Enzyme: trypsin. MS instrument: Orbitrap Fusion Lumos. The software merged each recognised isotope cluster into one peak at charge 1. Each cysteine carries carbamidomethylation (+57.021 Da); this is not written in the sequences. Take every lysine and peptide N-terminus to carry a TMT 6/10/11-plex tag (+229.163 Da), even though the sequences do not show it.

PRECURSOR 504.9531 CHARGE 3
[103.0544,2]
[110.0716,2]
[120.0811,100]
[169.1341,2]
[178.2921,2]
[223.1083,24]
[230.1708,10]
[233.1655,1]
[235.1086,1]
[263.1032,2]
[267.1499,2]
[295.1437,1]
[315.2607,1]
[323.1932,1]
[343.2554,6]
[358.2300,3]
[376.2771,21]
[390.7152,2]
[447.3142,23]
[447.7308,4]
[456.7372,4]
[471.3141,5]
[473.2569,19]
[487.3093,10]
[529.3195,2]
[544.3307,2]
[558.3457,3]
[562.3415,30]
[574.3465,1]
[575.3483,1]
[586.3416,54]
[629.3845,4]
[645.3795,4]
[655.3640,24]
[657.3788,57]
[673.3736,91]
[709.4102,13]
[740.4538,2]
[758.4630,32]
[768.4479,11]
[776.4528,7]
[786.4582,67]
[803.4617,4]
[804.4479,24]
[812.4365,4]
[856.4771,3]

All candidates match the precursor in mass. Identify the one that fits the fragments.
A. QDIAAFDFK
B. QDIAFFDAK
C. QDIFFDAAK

B
b and y ions matched in the spectrum: 6 for A, 10 for B and 5 for C.

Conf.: secure
Ions assigned: Imm-F = 120.0811; b4 = 657.3788; b3 = 586.3416; y3 = 562.3415; b5 = 804.4479; y2 = 447.3142; y1 = 376.2771; b2 = 473.2569; y4 = 709.4102; cleaved tag = 230.1708; a5 = 776.4528; a4 = 629.3845; a3 = 558.3457; y5 = 856.4771; b1 = 358.2300; internal-FD = 263.1032; y3-18 = 544.3307; internal-FF-28 = 267.1499; internal-FD-28 = 235.1086; internal-FF = 295.1437